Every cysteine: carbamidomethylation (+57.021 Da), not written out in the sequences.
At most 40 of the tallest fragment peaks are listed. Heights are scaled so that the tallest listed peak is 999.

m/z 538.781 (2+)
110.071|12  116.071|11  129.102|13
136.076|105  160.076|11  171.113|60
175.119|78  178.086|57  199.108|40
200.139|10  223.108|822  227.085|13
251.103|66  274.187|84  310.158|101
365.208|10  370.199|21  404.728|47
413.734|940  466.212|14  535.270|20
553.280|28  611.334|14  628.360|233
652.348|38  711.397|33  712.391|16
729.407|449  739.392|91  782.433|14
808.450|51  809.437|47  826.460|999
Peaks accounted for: 175.12 -> y(1), 274.19 -> y(2), 628.36 -> y(3), 729.41 -> y(4), 365.21 -> y(4)^2, 826.46 -> y(5), 413.73 -> y(5)^2, 251.10 -> b(2), 611.33 -> y(3)-NH3, 711.40 -> y(4)-H2O, 808.45 -> y(5)-H2O, 809.44 -> y(5)-NH3, 404.73 -> y(5)-H2O^2, 223.11 -> a(2), 171.11 -> internal PT-CO, 199.11 -> internal PT, 535.27 -> internal PTK[Biotin]-H2O, 553.28 -> internal PTK[Biotin], 652.35 -> internal PTK[Biotin]V, 136.08 -> imm. Y
Best hit: SYPTK[Biotin]VR
Confidence in the match: 0.90
Chemical formula: C48H77N13O13S; Calculated monoisotopic mass: 1075.5484 Da; Backbone bonds with an ion: 5 of 6; Precursor neutral mass: 1075.547 Da

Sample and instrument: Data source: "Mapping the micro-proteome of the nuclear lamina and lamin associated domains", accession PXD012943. Derived from Mus musculus. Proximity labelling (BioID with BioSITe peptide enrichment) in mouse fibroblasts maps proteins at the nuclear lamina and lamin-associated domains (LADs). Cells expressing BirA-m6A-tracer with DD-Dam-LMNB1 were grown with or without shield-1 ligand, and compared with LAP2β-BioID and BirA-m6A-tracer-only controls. The digesting enzyme was trypsin. Which instrument and fragmentation? LTQ Orbitrap and HCD.